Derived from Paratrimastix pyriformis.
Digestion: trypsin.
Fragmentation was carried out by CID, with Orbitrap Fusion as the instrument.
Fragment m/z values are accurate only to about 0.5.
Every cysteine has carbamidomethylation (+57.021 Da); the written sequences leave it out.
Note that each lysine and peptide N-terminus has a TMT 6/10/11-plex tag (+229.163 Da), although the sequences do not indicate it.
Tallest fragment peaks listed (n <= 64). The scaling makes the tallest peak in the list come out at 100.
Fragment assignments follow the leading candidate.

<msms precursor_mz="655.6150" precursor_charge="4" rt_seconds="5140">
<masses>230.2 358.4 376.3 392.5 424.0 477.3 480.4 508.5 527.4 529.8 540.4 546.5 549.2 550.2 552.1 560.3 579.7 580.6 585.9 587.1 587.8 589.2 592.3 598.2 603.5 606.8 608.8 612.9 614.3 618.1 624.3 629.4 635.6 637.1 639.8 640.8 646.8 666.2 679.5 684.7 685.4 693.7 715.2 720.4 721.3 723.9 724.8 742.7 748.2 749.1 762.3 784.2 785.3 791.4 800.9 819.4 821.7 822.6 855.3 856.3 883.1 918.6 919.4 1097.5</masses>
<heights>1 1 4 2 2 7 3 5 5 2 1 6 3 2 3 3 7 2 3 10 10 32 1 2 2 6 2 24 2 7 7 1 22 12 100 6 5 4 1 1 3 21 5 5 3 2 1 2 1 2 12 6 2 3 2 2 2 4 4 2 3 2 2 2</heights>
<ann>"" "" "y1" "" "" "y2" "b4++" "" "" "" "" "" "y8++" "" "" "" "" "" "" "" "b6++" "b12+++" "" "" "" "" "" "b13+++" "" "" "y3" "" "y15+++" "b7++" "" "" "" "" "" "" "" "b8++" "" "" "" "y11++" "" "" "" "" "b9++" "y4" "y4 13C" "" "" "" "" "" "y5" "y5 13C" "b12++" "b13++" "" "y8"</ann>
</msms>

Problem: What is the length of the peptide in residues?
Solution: Residue count: 17.

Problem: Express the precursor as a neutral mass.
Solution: Computed: 2618.431 Da. Method: (m/z − 1.00728) × 4.

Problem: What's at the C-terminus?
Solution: Lysine (K)

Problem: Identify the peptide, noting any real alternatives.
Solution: KQMIVDVIHGGQACM[+15.9949]TK (firm)